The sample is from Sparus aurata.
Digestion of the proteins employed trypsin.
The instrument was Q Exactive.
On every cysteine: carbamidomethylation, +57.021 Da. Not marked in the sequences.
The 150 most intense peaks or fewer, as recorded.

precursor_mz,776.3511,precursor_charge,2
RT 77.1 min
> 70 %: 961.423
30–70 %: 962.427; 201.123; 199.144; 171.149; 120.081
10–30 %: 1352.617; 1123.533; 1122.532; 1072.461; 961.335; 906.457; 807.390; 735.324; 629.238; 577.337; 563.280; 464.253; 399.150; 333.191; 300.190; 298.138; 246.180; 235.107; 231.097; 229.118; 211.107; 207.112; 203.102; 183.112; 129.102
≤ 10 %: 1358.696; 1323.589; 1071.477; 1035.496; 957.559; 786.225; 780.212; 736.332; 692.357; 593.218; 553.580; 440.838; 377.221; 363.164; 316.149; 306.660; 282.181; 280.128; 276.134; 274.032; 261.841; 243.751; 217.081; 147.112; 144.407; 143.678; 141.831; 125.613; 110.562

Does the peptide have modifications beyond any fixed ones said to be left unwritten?
Negative.

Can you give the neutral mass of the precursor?
It comes to 1550.688 Da, via (m/z − 1.00728) × 2.

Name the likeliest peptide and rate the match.
EVSFQPEGDTEWK
ID confidence: 0.99

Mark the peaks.
ion	m/z
y1 +K	147.112
y2 +W	333.191
y4 +TE	563.280
y6 +GD	735.324
y8 +PE	961.423
y11 +SFQ	1323.589
b2 +EV	229.118
b3 +S	316.149
y1-H2O	129.102
y9-H2O	1071.477
b2-H2O	211.107
b3-H2O	298.138
b10-H2O	1072.461
a2	201.123
int(SFQ)	363.164
int(PEGD)	399.150
int(PEGDTE)	629.238
imm F	120.081
y6 isotope	736.332
y8 isotope	962.427
Looks chimeric with: VVTESEVDDISMVK, charge 2, m/z 775.88; its peaks: b2 199.144, y2 246.180, b3 300.190, y3 377.221, y4 464.253, y5 577.337, y7 807.390, y8 906.457, y9 1035.496, y10 1122.532, y12 1352.617